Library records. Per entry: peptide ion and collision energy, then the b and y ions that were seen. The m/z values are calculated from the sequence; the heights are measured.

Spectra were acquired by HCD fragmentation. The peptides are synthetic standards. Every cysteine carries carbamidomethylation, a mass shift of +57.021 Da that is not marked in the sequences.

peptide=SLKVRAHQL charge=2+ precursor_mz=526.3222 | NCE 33
m/z 201.123, Int. 170 "b2";
m/z 260.160, Int. 180 "y2";
m/z 396.746, Int. 260 "b7(2+)";
m/z 426.264, Int. 609 "y7(2+)";
m/z 428.287, Int. 120 "b4";
m/z 460.775, Int. 759 "b8(2+)";
m/z 482.806, Int. 220 "y8(2+)";
m/z 584.388, Int. 90 "b5";
m/z 624.358, Int. 240 "y5";
m/z 655.425, Int. 120 "b6";
m/z 723.426, Int. 729 "y6";
m/z 792.484, Int. 999 "b7";
m/z 851.521, Int. 809 "y7"

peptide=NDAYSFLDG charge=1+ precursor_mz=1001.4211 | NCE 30
m/z 191.066, Int. 40 "y2";
m/z 230.077, Int. 639 "b2";
m/z 301.114, Int. 999 "b3";
m/z 304.150, Int. 70 "y3";
m/z 464.178, Int. 150 "b4";
m/z 551.210, Int. 60 "b5";
m/z 698.278, Int. 30 "b6"

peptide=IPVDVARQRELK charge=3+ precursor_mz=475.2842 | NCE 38
m/z 147.113, Int. 80 "y1";
m/z 211.144, Int. 40 "b2";
m/z 260.197, Int. 60 "y2";
m/z 389.239, Int. 20 "y3";
m/z 450.772, Int. 40 "y7(2+)";
m/z 500.307, Int. 669 "y8(2+)";
m/z 557.820, Int. 789 "y9(2+)";
m/z 582.828, Int. 40 "b10(2+)";
m/z 607.354, Int. 959 "y10(2+)";
m/z 639.370, Int. 10 "b11(2+)";
m/z 655.881, Int. 999 "y11(2+)";
m/z 673.399, Int. 30 "y5"

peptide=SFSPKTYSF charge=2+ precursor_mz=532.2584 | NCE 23
m/z 166.086, Int. 310 "y1";
m/z 235.108, Int. 599 "b2";
m/z 253.118, Int. 180 "y2";
m/z 322.140, Int. 260 "b3";
m/z 371.692, Int. 50 "y6(2+)";
m/z 406.203, Int. 200 "b7(2+)";
m/z 415.208, Int. 200 "y7(2+)";
m/z 449.719, Int. 20 "b8(2+)";
m/z 488.742, Int. 30 "y8(2+)";
m/z 645.324, Int. 50 "y5";
m/z 648.335, Int. 20 "b6";
m/z 742.377, Int. 539 "y6";
m/z 811.398, Int. 170 "b7";
m/z 829.409, Int. 999 "y7";
m/z 898.430, Int. 210 "b8"

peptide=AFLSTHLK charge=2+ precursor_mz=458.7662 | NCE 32
m/z 147.113, Int. 50 "y1";
m/z 219.113, Int. 460 "b2";
m/z 260.197, Int. 70 "y2";
m/z 332.197, Int. 30 "b3";
m/z 349.713, Int. 40 "y6(2+)";
m/z 397.256, Int. 200 "y3";
m/z 423.248, Int. 30 "y7(2+)";
m/z 498.303, Int. 150 "y4";
m/z 585.336, Int. 779 "y5";
m/z 657.336, Int. 20 "b6";
m/z 698.420, Int. 999 "y6";
m/z 845.488, Int. 80 "y7"

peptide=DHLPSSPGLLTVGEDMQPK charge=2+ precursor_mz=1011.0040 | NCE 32
m/z 147.113, Int. 20 "y1";
m/z 244.166, Int. 190 "y2";
m/z 253.093, Int. 999 "b2";
m/z 366.177, Int. 699 "b3";
m/z 372.224, Int. 10 "y3";
m/z 503.265, Int. 60 "y4";
m/z 550.262, Int. 10 "b5";
m/z 618.292, Int. 30 "y5";
m/z 637.294, Int. 30 "b6";
m/z 692.861, Int. 20 "y13(2+)";
m/z 747.334, Int. 10 "y6";
m/z 804.356, Int. 100 "y7";
m/z 828.419, Int. 30 "y16(2+)";
m/z 884.961, Int. 20 "y17(2+)";
m/z 903.424, Int. 40 "y8";
m/z 904.452, Int. 30 "b9";
m/z 1004.472, Int. 70 "y9";
m/z 1017.536, Int. 20 "b10";
m/z 1117.556, Int. 50 "y10";
m/z 1118.584, Int. 20 "b11";
m/z 1287.661, Int. 10 "y12";
m/z 1384.714, Int. 120 "y13";
m/z 1471.746, Int. 30 "y14";
m/z 1518.743, Int. 10 "b15";
m/z 1558.778, Int. 20 "y15";
m/z 1655.831, Int. 230 "y16";
m/z 1777.843, Int. 10 "b17"